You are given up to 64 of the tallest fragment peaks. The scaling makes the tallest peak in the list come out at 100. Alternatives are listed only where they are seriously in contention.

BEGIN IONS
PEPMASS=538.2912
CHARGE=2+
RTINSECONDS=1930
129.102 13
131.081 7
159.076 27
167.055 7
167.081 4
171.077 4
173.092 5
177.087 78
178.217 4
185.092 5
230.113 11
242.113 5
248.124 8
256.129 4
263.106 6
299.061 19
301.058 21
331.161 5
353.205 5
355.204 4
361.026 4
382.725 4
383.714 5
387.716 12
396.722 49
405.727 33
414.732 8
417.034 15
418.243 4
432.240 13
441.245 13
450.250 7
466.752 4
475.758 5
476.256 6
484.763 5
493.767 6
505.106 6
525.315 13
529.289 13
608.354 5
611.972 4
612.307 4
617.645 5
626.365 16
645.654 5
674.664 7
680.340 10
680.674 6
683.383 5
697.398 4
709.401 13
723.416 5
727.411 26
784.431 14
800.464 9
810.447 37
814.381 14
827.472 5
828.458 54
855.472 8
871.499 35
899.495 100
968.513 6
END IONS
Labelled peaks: y2 +SA 177.09 | y3 +A 248.12 | b2 +SP 185.09 | b5 +RIA 525.32 | b6 +T 626.37 | b7 +T 727.41 | b8 +T 828.46 | b8^2+ 414.73 | b9 +A 899.50 | b9^2+ 450.25 | b10^2+ +S 493.77 | y2-H2O 159.08 | y3-H2O 230.11 | y4-H2O 331.16 | b2-H2O 167.08 | b6-H2O 608.35 | b7-H2O 709.40 | b7-H2O^2+ 355.20 | b8-H2O 810.45 | b8-H2O^2+ 405.73 | b9-H2O^2+ 441.25 | b10-H2O 968.51 | b10-H2O^2+ 484.76 | a8 800.46 | a9 871.50 | prec-H2O^2+ 529.29 | internal-AT 173.09
Peptide call: SPRIATTTASA
Chance of being right: 0.99
Molecular formula: C44H78N14O17 | Matched intensity: 63% | From protein: Nuclear mitotic apparatus protein 1 (NUMA1, Q14980) | Residues: 2087-2097 | Precursor neutral mass: 1074.568 Da | Stretches of unproven order: S1-P2, R3-A5

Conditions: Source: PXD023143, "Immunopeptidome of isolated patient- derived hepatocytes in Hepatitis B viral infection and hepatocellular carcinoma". The material is from Homo sapiens. Experimental condition: extract: HLA-I bound peptides (immunoprecipitation). Peptides analyzed as is, no protease digest. Measured on Orbitrap Fusion Lumos (HCD).